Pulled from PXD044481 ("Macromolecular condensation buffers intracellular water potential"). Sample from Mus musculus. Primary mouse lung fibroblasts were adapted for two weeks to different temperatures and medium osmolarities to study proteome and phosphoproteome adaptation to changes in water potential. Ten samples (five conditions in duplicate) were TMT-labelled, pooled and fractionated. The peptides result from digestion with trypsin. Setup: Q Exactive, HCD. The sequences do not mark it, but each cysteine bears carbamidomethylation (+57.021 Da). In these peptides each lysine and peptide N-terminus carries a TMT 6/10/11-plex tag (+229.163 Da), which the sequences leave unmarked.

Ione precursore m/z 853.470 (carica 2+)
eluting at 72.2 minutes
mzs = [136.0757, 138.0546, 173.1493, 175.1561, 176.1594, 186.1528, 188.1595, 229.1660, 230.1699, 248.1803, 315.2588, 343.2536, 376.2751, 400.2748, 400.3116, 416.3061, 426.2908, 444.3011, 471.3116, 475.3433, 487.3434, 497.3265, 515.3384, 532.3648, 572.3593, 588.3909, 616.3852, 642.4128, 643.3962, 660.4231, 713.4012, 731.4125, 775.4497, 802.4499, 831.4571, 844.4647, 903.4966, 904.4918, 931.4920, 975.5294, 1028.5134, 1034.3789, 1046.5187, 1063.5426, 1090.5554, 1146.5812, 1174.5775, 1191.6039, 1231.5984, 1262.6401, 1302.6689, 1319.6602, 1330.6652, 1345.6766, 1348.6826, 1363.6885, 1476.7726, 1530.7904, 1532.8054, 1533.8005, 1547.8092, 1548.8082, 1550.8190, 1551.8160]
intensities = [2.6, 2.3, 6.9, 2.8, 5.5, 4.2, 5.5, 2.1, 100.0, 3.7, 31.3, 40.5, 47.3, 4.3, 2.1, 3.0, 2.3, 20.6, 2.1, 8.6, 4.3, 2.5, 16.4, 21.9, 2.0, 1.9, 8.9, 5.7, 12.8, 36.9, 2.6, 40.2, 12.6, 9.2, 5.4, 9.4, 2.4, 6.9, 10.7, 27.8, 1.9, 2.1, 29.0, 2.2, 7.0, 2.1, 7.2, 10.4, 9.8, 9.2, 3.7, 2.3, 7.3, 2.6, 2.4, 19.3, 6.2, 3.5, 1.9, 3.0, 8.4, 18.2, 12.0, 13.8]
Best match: ITATDAEDQGVK (prob. 0.99)
Modified residues: only the fixed ones
Molecular formula: C67[13C]8H126N16[15N]2O26
Calculated mass: 1704.9300 Da
Bonds covered: 11 of 11
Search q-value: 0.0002
Protein: Ran-binding protein 3 (Ranbp3, Q9CT10)
Position in protein: 399-410
Stretches of unproven order: none
Annotated peaks: [(376.2751, "y1"), (475.3433, "y2"), (532.3648, "y3"), (660.4231, "y4"), (775.4497, "y5"), (904.4918, "y6"), (975.5294, "y7"), (1090.5554, "y8"), (1191.6039, "y9"), (1262.6401, "y10"), (1363.6885, "y11"), (343.2536, "b1"), (444.3011, "b2"), (515.3384, "b3"), (616.3852, "b4"), (731.4125, "b5"), (802.4499, "b6"), (931.4920, "b7"), (1046.5187, "b8"), (1174.5775, "b9"), (1231.5984, "b10"), (1330.6652, "b11"), (642.4128, "y4-H2O"), (643.3962, "y4-NH3"), (1345.6766, "y11-H2O"), (426.2908, "b2-H2O"), (497.3265, "b3-H2O"), (713.4012, "b5-H2O"), (1028.5134, "b8-H2O"), (315.2588, "a1"), (416.3061, "a2"), (487.3434, "a3"), (588.3909, "a4"), (903.4966, "a7"), (1146.5812, "a9"), (1302.6689, "a11"), (844.4647, "parent-H2O++"), (230.1699, "intact tag")]